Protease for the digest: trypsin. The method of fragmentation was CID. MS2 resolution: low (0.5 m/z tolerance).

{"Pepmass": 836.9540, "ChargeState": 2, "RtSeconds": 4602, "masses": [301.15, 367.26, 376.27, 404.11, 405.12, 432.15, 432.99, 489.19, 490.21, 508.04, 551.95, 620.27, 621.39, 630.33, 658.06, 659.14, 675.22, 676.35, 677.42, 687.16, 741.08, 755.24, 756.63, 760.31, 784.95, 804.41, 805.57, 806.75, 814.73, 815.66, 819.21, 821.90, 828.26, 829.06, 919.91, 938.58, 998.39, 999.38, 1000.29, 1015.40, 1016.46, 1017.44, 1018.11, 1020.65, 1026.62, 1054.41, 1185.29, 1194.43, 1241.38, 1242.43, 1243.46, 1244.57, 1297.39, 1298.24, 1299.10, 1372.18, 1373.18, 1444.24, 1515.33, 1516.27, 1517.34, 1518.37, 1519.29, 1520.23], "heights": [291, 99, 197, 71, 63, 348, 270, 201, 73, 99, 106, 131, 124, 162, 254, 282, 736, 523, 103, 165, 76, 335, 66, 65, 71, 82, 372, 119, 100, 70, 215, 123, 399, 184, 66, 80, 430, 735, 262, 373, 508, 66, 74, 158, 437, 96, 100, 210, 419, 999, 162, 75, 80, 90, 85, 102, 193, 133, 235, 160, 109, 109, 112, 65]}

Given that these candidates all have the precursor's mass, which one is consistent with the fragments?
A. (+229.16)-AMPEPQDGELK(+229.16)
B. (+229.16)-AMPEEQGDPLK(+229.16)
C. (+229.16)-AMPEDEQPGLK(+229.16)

The peptide is (+229.16)-AMPEPQDGELK(+229.16) (A). b and y ion matches: 15 for A, 12 for B and 12 for C.

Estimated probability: 0.99
What each peak is: y1 = 376.27; y2 = 489.19; y4 = 675.22; y7 = 1015.40; y9 = 1241.38; b1 = 301.15; b2 = 432.15; b4 = 658.06; b5 = 755.24; b7 = 998.39; b10 = 1297.39; a2 = 404.11; a4 = 630.33; p-18^2 = 828.26; y2 isotope = 490.21